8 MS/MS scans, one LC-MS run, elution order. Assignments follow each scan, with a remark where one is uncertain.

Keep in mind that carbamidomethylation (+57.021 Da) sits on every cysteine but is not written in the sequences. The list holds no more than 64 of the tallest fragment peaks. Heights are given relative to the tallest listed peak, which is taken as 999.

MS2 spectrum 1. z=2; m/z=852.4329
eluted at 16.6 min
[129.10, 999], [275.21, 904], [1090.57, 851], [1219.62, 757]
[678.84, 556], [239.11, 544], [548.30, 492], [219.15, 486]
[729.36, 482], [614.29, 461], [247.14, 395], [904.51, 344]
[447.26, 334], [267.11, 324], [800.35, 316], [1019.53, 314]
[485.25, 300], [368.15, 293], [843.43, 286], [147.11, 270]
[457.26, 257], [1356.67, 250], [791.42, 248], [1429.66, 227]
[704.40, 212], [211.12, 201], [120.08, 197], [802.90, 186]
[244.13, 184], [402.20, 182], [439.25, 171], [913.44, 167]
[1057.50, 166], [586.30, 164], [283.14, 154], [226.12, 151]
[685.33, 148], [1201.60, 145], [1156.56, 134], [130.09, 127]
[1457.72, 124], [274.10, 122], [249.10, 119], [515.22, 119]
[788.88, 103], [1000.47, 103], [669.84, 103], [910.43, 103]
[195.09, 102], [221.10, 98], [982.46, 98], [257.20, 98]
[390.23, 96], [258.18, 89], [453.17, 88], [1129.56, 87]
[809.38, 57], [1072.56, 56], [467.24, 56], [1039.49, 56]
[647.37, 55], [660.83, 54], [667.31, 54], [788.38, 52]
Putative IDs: no confident match

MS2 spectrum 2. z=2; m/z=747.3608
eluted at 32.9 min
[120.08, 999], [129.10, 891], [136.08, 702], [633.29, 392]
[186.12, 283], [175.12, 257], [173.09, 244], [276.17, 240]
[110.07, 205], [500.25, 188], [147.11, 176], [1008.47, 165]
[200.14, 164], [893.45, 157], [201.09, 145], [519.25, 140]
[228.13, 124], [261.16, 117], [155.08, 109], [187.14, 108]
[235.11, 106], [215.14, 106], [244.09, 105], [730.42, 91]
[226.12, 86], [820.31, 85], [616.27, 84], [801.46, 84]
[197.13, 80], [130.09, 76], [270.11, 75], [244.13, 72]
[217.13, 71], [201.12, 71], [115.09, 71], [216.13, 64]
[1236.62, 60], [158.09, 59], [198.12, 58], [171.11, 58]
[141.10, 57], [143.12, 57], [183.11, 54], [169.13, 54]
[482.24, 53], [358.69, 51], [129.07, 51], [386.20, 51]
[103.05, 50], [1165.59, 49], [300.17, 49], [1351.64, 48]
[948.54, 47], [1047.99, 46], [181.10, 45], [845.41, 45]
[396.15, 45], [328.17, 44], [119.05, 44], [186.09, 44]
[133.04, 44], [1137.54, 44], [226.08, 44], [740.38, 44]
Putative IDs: no confident match
A peptide near this m/z would explain some peaks: AEGKNPFTLTSKPGDGSYQDFLNNETR, 4+, precursor 747.36. Ions: y1 175.12, b2 201.09, y2 276.17, b4 386.20, b5 500.25, y4 519.25, y5 633.29, b8 845.41, y7 893.45, y8 1008.47

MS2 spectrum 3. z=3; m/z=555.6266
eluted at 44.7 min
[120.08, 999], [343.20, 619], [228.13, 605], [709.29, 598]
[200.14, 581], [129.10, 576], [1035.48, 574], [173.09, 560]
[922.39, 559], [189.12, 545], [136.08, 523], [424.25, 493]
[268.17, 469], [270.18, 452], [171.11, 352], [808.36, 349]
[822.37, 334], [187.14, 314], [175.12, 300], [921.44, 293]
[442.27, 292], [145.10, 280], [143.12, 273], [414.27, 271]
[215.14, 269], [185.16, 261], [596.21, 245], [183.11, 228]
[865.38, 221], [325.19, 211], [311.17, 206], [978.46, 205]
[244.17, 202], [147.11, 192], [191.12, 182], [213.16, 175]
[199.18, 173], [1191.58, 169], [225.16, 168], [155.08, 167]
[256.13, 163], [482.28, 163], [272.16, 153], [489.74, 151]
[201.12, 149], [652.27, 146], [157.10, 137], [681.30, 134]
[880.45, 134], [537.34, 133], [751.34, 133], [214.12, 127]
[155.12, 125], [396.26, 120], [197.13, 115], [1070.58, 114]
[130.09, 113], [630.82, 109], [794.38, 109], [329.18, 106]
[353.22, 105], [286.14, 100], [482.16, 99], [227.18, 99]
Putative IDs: no reliable match

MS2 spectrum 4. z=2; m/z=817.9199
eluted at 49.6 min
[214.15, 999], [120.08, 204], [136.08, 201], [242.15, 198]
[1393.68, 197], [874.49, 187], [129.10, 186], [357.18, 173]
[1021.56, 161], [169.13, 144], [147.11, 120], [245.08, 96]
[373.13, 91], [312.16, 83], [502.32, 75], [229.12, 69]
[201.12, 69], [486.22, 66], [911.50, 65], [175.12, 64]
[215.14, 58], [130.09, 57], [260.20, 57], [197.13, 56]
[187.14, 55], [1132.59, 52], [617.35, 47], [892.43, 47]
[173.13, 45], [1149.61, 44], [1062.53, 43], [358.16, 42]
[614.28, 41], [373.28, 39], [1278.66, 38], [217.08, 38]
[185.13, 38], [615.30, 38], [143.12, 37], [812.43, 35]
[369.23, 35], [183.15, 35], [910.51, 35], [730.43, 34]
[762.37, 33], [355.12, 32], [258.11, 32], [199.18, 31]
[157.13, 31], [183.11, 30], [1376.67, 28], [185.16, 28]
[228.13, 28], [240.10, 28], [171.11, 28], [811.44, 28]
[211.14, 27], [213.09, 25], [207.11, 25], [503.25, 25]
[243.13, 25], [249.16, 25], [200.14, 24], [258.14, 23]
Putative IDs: unknown

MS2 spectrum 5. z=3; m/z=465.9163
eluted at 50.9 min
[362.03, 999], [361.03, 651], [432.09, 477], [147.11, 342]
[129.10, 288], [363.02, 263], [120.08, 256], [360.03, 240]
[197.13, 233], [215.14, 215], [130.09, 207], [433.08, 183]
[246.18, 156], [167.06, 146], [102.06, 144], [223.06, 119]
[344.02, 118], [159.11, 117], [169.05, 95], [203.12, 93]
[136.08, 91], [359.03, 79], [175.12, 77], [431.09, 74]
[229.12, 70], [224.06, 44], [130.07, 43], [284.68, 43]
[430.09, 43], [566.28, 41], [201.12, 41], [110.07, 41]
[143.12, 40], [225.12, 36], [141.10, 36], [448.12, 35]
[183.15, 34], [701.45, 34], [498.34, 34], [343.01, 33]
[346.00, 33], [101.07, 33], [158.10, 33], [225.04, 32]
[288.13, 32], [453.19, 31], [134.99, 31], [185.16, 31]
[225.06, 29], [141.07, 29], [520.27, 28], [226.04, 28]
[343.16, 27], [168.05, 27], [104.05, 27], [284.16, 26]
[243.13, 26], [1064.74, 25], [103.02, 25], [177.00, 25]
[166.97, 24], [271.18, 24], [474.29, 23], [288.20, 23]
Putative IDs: no reliable match

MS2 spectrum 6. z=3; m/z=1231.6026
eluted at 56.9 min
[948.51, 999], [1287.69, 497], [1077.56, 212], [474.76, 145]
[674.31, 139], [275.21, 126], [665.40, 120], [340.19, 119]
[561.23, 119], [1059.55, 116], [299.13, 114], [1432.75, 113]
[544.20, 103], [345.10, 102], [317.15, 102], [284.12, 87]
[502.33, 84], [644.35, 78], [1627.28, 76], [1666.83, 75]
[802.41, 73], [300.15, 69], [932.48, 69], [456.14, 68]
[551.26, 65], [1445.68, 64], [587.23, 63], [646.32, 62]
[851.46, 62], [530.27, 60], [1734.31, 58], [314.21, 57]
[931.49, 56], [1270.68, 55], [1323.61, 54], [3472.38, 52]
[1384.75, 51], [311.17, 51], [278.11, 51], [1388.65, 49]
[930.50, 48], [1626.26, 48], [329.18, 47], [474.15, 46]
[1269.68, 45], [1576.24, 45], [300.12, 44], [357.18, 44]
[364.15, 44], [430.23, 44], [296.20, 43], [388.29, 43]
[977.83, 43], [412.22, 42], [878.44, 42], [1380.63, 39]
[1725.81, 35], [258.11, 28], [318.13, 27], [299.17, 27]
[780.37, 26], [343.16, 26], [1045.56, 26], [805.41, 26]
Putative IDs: unidentified

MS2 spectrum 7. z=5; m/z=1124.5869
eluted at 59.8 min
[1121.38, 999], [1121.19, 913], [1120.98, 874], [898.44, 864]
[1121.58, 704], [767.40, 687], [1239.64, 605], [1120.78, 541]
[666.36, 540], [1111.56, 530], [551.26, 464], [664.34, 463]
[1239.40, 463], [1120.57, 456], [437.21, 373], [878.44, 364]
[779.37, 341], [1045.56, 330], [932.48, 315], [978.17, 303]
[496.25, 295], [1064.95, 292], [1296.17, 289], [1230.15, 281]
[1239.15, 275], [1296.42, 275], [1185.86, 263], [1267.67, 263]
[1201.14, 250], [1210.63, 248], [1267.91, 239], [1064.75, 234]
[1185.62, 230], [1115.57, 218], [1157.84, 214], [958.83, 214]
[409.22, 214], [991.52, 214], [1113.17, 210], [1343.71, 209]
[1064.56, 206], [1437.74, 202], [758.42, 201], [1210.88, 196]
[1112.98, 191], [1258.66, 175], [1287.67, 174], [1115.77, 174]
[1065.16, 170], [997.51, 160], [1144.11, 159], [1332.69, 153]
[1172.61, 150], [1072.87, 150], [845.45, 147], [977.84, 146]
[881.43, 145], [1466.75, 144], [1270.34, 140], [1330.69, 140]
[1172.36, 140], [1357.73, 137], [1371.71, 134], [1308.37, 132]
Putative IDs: unassigned

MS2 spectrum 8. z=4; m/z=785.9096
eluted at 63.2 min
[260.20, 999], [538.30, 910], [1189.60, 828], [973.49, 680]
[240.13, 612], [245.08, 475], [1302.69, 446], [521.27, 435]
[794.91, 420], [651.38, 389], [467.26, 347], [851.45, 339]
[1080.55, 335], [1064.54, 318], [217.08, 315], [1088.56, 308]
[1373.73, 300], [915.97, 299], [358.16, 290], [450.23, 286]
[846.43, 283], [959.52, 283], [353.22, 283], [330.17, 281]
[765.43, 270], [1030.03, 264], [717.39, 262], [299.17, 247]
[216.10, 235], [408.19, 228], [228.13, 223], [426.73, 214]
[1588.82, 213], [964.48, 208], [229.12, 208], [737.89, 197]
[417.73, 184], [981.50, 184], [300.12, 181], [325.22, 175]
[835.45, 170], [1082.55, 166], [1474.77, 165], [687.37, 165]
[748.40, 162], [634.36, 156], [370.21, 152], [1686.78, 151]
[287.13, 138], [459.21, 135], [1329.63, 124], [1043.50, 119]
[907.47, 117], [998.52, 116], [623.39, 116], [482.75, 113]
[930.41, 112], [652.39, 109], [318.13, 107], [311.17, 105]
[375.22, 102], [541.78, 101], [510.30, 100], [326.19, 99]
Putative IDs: {"PAALNALNSETLDELNTALTEIEARDDIK": "90%"}
PTMs: none
Chemical formula: C133H222N36O51
Precursor error: +6.6 ppm
Stretches of unproven order: P1-A3, S9-E10, A24-D26, I28-K29
Fragment matches:
216.10  int(NT)
217.08  int(SE)
228.13  int(LN)
229.12  int(LD)
240.13  b3
245.08  int(DE)
260.20  y2
287.13  int(NTA)
299.17  int(ALN)
300.12  int(SET-H2O)
318.13  int(SET)
325.22  a4
330.17  int(TLD)
353.22  b4
358.16  int(LDE)
370.21  int(AALN)
375.22  y3
450.23  b5-NH3
459.21  int(ETLD)
467.26  b5
510.30  a6
521.27  b6-NH3
538.30  b6
623.39  a7
634.36  b7-NH3
651.38  b7
687.37  y12(2+)
717.39  y6
737.89  y13(2+)
748.40  b8-NH3
765.43  b8
794.91  y14(2+)
846.43  y7
851.45  y15(2+)
907.47  y16-NH3(2+)
915.97  y16(2+)
959.52  y8
964.48  b10-NH3
973.49  y17(2+)
981.50  b10
1030.03  y18(2+)
1064.54  b11-H2O
1080.55  y19(2+)
1082.55  b11
1088.56  y9
1189.60  y10
1302.69  y11
1373.73  y12
1474.77  y13
1588.82  y14

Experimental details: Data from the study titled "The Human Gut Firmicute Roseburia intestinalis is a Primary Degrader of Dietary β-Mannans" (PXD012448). The sample was sourced from Roseburia intestinalis L1-82. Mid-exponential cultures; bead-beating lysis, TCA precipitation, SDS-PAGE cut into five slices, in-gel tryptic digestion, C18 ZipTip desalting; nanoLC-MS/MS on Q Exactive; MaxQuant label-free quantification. Sample conditions: strain: L1-82; genome: PRJNA30005; medium: YCFA with 0.5% glucose; time: mid-exponential phase. Protease used: trypsin. Spectra were acquired by HCD fragmentation; the instrument was Q Exactive.